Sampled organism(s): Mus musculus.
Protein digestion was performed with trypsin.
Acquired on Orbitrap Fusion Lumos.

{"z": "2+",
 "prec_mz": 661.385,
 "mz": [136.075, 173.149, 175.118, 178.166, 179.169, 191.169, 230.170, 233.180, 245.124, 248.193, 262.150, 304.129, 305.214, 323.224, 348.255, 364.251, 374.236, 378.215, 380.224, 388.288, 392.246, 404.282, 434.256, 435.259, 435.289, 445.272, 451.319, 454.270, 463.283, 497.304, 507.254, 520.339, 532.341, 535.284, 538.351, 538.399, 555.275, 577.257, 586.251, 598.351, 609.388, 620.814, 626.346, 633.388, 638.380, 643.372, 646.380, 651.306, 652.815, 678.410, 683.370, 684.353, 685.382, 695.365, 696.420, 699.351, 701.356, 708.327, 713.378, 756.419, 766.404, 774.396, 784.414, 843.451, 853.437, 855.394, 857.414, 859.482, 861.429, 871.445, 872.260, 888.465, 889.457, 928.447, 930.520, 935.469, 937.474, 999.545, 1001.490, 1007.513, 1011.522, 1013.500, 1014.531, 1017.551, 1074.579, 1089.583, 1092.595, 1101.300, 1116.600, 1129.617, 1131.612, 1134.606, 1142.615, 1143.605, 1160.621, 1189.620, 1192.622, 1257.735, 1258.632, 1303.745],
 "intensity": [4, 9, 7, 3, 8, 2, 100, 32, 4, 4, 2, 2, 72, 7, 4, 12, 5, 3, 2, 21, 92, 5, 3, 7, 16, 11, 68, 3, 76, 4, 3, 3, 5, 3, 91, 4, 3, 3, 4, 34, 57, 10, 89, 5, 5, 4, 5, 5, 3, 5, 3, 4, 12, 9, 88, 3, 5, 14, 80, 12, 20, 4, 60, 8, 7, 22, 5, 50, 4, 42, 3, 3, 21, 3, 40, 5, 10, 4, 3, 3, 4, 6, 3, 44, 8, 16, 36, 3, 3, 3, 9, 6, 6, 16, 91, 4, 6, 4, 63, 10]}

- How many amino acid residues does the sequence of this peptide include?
  7 residues in total.

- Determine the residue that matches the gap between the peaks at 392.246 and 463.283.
  Observed difference: 71.037. Matching residue: alanine (A). Residue mass: 71.037.

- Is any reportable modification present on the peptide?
  Yes. Modification list: a TMTpro tag on the N-terminus and a TMTpro tag on K7.

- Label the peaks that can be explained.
  b1 = 392.246; y2 = 538.351; b3 = 626.346; y4 = 696.420; b4 = 713.378; b2 = 463.283; tag ion = 305.214; y1 = 451.319; b5 = 784.414; y3 = 609.388; y5 = 859.482; b6 = 871.445; y6 = 930.520; a3 = 598.351; b5-H2O = 766.404; a2 = 435.289; a4 = 685.382; a5 = 756.419; a1 = 364.251; b2-H2O = 445.272; b4-H2O = 695.365; a6 = 843.451; b6-H2O = 853.437; y4-H2O = 678.410; imm. Y = 136.075; y2-H2O = 520.339

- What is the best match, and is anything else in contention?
  [TMTpro]-SAYSASK[TMTpro] 99%

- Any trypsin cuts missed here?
  Zero.

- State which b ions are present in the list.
  b1, b2, b3, b4, b5 and b6.